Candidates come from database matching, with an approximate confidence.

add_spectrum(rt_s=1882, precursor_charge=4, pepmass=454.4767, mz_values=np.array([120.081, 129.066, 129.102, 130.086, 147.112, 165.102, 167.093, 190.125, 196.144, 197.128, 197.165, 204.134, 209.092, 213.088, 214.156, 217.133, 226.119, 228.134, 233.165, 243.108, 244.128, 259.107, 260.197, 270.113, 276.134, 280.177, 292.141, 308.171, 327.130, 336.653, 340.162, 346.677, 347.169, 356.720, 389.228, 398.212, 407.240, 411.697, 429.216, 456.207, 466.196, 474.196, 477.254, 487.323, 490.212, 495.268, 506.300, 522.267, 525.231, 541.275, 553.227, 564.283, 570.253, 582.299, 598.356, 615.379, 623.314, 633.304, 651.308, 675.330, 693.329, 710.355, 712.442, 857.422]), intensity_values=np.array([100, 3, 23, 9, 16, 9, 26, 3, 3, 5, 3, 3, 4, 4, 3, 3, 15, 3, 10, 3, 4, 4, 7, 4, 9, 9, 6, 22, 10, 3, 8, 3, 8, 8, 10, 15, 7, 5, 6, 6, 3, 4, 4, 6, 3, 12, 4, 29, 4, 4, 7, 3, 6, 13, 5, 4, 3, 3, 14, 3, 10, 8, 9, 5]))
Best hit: DKPDNFQLFQSPH[+57.0215]GK
Assignment confidence: fairly high
Modified residues: carbamidomethylation on H13 | Formula: C81H119N23O25 | Precursor mass error: +1.6 ppm | Organism: Bos taurus
Assignments:
  120.081 imm(F)
  129.102 y1-H2O
  130.086 y1-NH3
  147.112 y1
  204.134 y2
  213.088 internal-PD
  226.119 b2-H2O
  244.128 b2
  276.134 internal-FQ
  292.141 internal-PH[+57.0215]
  327.130 internal-PDN
  346.677 y6-H2O++
  347.169 y6-NH3++
  398.212 y3
  429.216 y7++
  456.207 b4
  474.196 internal-PDNF
  477.254 y4-H2O
  495.268 y4
  541.275 y9-NH3++
  553.227 b5-NH3
  564.283 y5-H2O
  570.253 b5
  582.299 y5
  623.314 y10++
  693.329 y6-NH3
  710.355 y6
  857.422 y7

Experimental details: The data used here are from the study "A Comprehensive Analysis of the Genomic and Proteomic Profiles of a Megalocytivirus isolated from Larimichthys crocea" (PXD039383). Source species: Megalocytivirus sp. Recorded for this sample: strain: FD201807; material: supernatant of virus-infected cells; genome: OQ475017. Digestion protease: trypsin. Peptides were fragmented with HCD and the spectra were recorded on Q Exactive HF.